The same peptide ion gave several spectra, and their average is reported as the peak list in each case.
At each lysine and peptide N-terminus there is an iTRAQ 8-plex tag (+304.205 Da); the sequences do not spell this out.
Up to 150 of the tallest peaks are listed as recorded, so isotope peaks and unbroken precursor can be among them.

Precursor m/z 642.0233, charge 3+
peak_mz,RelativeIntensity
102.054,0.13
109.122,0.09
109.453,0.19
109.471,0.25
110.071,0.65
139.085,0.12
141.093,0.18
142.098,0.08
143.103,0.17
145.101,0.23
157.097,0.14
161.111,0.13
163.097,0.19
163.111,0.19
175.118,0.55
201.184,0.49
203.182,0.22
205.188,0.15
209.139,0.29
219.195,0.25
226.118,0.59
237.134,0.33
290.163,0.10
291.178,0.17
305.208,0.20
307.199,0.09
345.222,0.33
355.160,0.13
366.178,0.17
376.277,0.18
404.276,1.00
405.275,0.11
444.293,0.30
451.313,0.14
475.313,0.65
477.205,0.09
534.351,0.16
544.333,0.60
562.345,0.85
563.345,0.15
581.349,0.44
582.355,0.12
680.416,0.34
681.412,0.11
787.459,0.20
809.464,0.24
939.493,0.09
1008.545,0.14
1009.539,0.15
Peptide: VASPQQAQ[+0.9840]EVHVAVR
Estimated probability: 70%
Runners-up: VASPQQ[+0.9840]AQEVHVAVR (25%)
Source protein: Triosephosphate isomerase, chloroplastic (TIM, Q9SKP6)
Organism: Arabidopsis thaliana
Explained peaks (first sequence): 175.118: y_1, 345.222: y_3, 444.293: y_4, 581.349: y_5, 291.178: y_5^2+, 680.416: y_6, 809.464: y_7, 1009.539: y_9, 404.276: b_1, 475.313: b_2, 562.345: b_3, 787.459: b_5, 544.333: b_3-H2O, 534.351: a_3, 209.139: int. VH-CO, 226.118: int. PQ, 237.134: int. VH, 366.178: int. EVH, 102.054: Imm-E, 110.071: Imm-H, 305.208: whole tag, 405.275: b_1 isotope, 563.345: b_3 isotope, 582.355: y_5 isotope, 681.412: y_6 isotope

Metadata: The specimen is from Arabidopsis thaliana. Fragmentation was done with HCD.